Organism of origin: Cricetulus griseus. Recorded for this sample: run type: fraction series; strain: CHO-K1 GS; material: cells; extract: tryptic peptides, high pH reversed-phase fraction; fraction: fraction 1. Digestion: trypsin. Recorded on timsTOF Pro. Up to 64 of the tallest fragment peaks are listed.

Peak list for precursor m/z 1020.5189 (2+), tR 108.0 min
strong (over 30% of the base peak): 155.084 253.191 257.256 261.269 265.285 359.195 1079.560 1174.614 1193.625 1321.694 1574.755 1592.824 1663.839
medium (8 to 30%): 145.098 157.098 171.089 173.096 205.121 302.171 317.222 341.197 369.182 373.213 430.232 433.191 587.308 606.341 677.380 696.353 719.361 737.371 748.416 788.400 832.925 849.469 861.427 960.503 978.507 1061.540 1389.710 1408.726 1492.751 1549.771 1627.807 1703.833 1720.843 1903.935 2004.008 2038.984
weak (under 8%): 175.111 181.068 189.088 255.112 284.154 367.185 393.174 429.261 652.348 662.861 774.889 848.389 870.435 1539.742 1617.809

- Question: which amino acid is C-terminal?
  Valine (V).

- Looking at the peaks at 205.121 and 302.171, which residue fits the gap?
  Here the gap is 97.050, a match for proline (P) with its residue mass of 97.053.

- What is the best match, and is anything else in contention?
  1. [+304.2071]-ETAAATETLESTTAGPSV: 0.99

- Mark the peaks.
  b9-H2O (1174.614); b10 (1321.694); b8 (1079.560); b13-H2O (1592.824); b14-H2O (1663.839); int(GP) (155.084); y4 (359.195); b8-H2O (1061.540); y3 (302.171); b11 (1408.726); b7 (978.507); b15-H2O (1720.843); b7-H2O (960.503); b3 (606.341); b5 (748.416); y5 (430.232); y8 (719.361); y2 (205.121); b4 (677.380); b6 (849.469); y9 (848.389); int(ST) (189.088)

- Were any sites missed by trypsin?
  Missed sites: 0.

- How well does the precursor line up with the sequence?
  Calculated m/z: 1020.5188; error: +0.1 ppm.

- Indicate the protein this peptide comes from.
  Lysine--tRNA ligase (KARS1, P37879), residues 580 to 597.